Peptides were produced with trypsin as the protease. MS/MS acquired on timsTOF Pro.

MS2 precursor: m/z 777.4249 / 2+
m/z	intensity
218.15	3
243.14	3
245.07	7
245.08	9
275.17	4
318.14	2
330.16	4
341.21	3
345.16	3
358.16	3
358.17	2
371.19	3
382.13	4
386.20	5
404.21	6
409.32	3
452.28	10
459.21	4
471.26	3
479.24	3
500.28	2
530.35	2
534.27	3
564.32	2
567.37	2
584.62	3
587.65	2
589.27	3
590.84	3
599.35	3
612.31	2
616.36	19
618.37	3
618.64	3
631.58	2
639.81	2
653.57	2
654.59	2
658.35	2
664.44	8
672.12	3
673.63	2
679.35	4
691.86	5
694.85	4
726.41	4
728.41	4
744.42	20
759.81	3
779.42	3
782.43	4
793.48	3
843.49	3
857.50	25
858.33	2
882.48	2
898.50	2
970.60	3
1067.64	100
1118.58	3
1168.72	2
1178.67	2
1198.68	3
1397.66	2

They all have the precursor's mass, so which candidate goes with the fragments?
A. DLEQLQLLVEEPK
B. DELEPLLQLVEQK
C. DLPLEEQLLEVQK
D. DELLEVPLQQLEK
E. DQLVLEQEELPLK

(B)
Match counts for b and y ions: 1 for A, 9 for B, 3 for C, 2 for D and 2 for E.

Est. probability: 99%
Fragment matches: {"275.17": "y2", "404.21": "y3", "616.36": "y5", "744.42": "y6", "857.50": "y7", "970.60": "y8", "1067.64": "y9", "245.08": "b2", "358.16": "b3", "386.20": "y3-18", "599.35": "y5-17", "726.41": "y6-18", "1178.67": "y10-18", "330.16": "a3", "452.28": "internal PLLQ", "664.44": "internal PLLQLV"}